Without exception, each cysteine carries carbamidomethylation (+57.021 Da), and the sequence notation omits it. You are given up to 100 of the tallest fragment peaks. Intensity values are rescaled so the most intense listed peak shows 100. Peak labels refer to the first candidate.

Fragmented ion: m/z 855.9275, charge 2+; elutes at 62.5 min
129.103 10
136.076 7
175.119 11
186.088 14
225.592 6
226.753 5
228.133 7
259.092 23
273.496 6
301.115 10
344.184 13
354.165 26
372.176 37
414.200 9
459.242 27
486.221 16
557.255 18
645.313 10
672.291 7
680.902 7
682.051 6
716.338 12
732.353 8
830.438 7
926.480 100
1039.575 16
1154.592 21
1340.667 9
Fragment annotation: 175.119 = y1 +R | 459.242 = y3 +HF | 645.313 = y5 +AD | 716.338 = y6 +A | 926.480 = y8 +PL | 1039.575 = y9 +I | 1154.592 = y10 +D | 259.092 = b2 +(+27.99)-ET | 372.176 = b3 +L | 486.221 = b4 +N | 557.255 = b5 +A | 672.291 = b6 +D | 354.165 = b3-H2O | 344.184 = a3 | 186.088 = int(NA) | 228.133 = int(LN) | 301.115 = int(NAD) | 414.200 = int(LNAD)
Top candidate: (+27.99)-ETLNADIPLAADHFR - fairly high, 90%
Modified residues: formylation on the N-terminus | Monoisotopic mass: 1709.8373 Da | Intensity explained: 84% | Backbone bonds with an ion: 10 of 14 | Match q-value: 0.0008 | Observed mass: 1709.840 Da

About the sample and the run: Protein digestion was performed with trypsin.